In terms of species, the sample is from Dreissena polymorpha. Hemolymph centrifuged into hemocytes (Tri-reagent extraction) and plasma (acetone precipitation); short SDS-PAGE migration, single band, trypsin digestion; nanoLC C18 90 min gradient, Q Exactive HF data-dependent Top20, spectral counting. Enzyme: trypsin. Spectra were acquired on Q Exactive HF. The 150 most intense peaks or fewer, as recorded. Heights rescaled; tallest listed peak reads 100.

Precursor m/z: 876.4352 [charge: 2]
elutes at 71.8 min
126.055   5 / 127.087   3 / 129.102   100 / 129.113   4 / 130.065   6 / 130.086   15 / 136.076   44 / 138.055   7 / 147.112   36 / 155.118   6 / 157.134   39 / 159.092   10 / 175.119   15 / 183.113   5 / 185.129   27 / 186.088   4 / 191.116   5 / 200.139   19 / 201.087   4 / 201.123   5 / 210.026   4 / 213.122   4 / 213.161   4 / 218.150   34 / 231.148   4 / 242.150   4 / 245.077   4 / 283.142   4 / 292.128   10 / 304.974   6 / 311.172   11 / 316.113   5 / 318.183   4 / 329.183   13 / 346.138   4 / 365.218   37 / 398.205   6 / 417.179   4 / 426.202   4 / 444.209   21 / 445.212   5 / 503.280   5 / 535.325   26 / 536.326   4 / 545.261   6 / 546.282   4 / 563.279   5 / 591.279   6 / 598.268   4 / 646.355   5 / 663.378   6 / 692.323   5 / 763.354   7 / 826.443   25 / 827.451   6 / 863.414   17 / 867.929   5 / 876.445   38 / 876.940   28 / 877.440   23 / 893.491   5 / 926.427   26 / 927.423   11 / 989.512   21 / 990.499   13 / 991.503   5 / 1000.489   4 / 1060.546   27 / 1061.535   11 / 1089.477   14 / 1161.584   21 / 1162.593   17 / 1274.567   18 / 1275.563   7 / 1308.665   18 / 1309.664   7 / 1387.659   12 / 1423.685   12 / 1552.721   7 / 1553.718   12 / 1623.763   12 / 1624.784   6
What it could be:
- KAEDFTAYYQGLFAK 0.99
Molecular formula: C83H118N18O24; Calculated monoisotopic mass: 1750.8566 Da; Mass error: -0.5 ppm; Matched intensity: 68%; Bond coverage: 14 of 14; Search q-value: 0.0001; Protein match: Thiaminase-2/PQQC domain-containing protein (DPMN_125119, A0A9D4GTD5); Residues: 108-122; Organism: Dreissena polymorpha; Observed mass: 1750.856 Da; Stretches of unproven order: none
Marked peaks:
  129.102 y1-H2O
  130.086 y1-NH3
  136.076 imm. Y
  147.112 y1
  183.113 b2-NH3
  186.088 internal QG
  200.139 b2
  201.087 internal AE
  201.123 y2-NH3
  218.150 y2
  245.077 internal ED
  292.128 internal YQ
  311.172 b3-H2O
  316.113 internal AED
  318.183 internal GLF
  329.183 b3
  365.218 y3
  426.202 b4-H2O
  444.209 b4
  445.212 b4 M+1
  535.325 y5
  536.326 y5 M+1
  563.279 a5
  591.279 b5
  646.355 y6-NH3
  663.378 y6
  692.323 b6
  763.354 b7
  826.443 y7
  827.451 y7 M+1
  867.929 p-NH3(2+)
  926.427 b8
  927.423 b8 M+1
  989.512 y8
  1060.546 y9
  1089.477 b9
  1161.584 y10
  1162.593 y10 M+1
  1274.567 b11
  1275.563 b11 M+1
  1308.665 y11
  1309.664 y11 M+1
  1387.659 b12
  1423.685 y12
  1552.721 y13
  1553.718 y13 M+1
  1623.763 y14